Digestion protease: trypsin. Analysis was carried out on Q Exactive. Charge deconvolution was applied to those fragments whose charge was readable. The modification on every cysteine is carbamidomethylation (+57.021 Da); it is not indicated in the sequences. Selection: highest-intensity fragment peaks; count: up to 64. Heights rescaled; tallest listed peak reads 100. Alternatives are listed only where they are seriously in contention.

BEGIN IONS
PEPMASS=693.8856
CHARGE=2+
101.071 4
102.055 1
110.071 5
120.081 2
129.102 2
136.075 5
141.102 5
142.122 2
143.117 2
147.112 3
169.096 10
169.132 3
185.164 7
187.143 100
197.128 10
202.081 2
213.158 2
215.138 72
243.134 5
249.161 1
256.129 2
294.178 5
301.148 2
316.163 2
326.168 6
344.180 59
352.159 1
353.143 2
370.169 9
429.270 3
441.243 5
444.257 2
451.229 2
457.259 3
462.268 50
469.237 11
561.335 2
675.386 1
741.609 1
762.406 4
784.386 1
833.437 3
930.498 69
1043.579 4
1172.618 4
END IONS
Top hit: TIEIPASNVPAFK (0.99)
Intensity explained: 91% | Precursor neutral mass: 1385.757 Da | Stretches of unproven order: T1-I2, P10-A11
Assigned peaks:
* 102.055 = E immonium
* 120.081 = F immonium
* 129.102 = y1-18
* 141.102 = PA-28 internal
* 147.112 = y1
* 169.096 = PA internal
* 187.143 = a2
* 197.128 = b2-18
* 202.081 = SN internal
* 215.138 = b2
* 243.134 = IE internal
* 256.129 = PAS internal
* 294.178 = y2
* 301.148 = SNV internal
* 316.163 = PAF internal
* 326.168 = b3-18
* 344.180 = b3
* 370.169 = PASN internal
* 429.270 = a4
* 444.257 = y4-18
* 457.259 = b4
* 462.268 = y4
* 469.237 = PASNV internal
* 561.335 = y5
* 675.386 = y6
* 762.406 = y7
* 833.437 = y8
* 930.498 = y9
* 1043.579 = y10
* 1172.618 = y11